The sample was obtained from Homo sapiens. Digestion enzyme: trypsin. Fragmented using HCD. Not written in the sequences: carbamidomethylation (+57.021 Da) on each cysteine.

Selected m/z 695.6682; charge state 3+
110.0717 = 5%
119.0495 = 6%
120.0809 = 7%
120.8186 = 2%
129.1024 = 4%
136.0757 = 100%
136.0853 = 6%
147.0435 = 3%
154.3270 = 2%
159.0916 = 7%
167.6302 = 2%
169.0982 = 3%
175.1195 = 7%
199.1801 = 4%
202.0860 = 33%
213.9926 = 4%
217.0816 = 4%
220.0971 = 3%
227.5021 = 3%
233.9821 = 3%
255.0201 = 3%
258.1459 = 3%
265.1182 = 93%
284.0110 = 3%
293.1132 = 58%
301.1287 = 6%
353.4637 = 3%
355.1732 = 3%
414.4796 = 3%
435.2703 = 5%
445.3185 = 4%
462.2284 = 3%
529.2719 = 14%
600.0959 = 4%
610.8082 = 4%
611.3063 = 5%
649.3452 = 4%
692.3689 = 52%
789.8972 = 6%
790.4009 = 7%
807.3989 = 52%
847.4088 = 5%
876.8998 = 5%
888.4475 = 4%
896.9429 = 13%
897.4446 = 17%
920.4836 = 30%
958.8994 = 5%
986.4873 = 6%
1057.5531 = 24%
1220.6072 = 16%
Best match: YEVDTSGIYHIN[Deamidated]QEIFR (probable)
Error: -1.1 ppm
Backbone bonds with an ion: 10 of 16
Species: Homo sapiens
Precursor neutral mass: 2083.983 Da
Peaks accounted for: {"175.1195": "y1 +R", "435.2703": "y3 +IF", "692.3689": "y5 +QE", "807.3989": "y6 +N[Deamidated]", "920.4836": "y7 +I", "1057.5531": "y8 +H", "529.2719": "y8²⁺", "1220.6072": "y9 +Y", "610.8082": "y9²⁺", "789.8972": "y13²⁺", "847.4088": "y14²⁺ +D", "896.9429": "y15²⁺ +V", "293.1132": "b2 +YE", "888.4475": "y15-NH3²⁺", "265.1182": "a2", "217.0816": "DT internal", "258.1459": "SGI internal", "301.1287": "YH internal", "110.0717": "immonium H", "120.0809": "immonium F", "136.0757": "immonium Y", "611.3063": "y9²⁺ iso1", "790.4009": "y13²⁺ iso1", "897.4446": "y15²⁺ iso1"}